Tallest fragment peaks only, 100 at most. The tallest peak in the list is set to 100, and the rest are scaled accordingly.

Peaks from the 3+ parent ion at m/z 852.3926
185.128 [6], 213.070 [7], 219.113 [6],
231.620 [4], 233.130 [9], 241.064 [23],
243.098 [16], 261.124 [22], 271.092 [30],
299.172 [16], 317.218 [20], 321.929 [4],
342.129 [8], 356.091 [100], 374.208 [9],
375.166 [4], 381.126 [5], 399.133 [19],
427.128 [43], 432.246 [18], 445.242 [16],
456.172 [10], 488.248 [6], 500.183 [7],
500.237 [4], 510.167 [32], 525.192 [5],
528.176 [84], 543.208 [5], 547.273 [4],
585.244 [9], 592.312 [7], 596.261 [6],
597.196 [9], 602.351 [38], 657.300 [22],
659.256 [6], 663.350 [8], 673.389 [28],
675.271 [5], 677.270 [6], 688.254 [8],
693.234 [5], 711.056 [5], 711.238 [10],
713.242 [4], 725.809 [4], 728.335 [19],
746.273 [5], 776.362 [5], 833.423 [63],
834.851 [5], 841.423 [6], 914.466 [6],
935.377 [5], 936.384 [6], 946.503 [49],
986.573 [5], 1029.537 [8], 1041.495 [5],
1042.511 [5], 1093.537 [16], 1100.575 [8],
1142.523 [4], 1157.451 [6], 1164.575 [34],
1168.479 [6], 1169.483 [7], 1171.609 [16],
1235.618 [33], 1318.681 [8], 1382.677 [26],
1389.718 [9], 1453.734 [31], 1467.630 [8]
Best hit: C(+39.99)PDATSNPYLAFAAM(+15.99)LC(+57.02)AGIDGIK, 75%
Identified fragments: y3 at 317.218; y4 at 432.246; y6 at 602.351; y7 at 673.389; y8 at 833.423; y9 at 946.503; y10 at 1093.537; y10^2 at 547.273; y11 at 1164.575; y12 at 1235.618; y13 at 1382.677; b2 at 241.064; b3 at 356.091; b4 at 427.128; b5 at 528.176; y10-CH4SO at 1029.537; y11-CH4SO at 1100.575; y12-CH4SO at 1171.609; y13-CH4SO at 1318.681; y14-CH4SO at 1389.718; b5-H2O at 510.167; b6-H2O at 597.196; b7-H2O at 711.238; a2 at 213.070; a4 at 399.133; a5 at 500.183; LA internal at 185.128; AF internal at 219.113; PY-CO internal at 233.130; PY internal at 261.124; PYL internal at 374.208; NPY internal at 375.166; PYLA internal at 445.242; NPYL internal at 488.248; PYLAF internal at 592.312; PYLAFA internal at 663.350

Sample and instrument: Species sampled: Synechocystis sp. PCC 6803 substr. GT-I. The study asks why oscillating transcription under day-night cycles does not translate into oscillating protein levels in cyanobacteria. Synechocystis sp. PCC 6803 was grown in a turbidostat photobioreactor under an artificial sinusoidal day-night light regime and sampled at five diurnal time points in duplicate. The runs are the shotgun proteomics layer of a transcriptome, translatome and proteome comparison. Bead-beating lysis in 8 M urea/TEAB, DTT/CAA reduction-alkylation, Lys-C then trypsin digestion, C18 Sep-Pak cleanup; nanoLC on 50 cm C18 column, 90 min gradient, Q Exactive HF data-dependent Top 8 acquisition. Conditions of this sample: strain: PCC 6803 substrain GT-I; material: cells; medium: BG-11; setting: turbidostat photobioreactor, artificial day-night light regime, 7% CO2. Cleaved with trypsin. Fragment spectra were generated by HCD and measured on Q Exactive HF.